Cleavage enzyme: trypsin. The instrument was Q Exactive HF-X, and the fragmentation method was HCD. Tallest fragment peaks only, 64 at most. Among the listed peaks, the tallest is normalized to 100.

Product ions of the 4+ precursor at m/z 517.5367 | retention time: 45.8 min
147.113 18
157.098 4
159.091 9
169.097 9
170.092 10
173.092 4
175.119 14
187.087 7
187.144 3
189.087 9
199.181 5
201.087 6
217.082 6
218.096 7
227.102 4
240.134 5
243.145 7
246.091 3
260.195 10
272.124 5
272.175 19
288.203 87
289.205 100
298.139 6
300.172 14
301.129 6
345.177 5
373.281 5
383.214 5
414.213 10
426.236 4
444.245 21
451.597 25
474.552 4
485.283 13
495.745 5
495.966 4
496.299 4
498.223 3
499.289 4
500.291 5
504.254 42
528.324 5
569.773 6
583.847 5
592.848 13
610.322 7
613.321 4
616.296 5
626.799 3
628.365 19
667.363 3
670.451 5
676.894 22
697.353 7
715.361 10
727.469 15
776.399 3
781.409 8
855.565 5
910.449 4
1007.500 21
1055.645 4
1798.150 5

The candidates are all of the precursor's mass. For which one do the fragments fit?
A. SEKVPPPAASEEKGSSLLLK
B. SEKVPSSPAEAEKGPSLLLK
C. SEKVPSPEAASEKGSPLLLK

Answer: B (SEKVPSSPAEAEKGPSLLLK). The b and y ion matches total 8 for A, 18 for B and 11 for C.

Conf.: confident, 99%
What each peak is: 147.113 (y1); 260.195 (y2); 373.281 (y3); 187.144 (y3(2+)); 670.451 (y6); 727.469 (y7); 855.565 (y8); 1055.645 (y10); 528.324 (y10(2+)); 592.848 (y11(2+)); 628.365 (y12(2+)); 676.894 (y13(2+)); 451.597 (y13(3+)); 217.082 (b2); 345.177 (b3); 173.092 (b3(2+)); 444.245 (b4); 715.361 (b7); 583.847 (y11-H2O(2+)); 426.236 (b4-H2O); 610.322 (b6-H2O); 697.353 (b7-H2O); 189.087 (a2); 272.124 (int PSS); 298.139 (int PAE)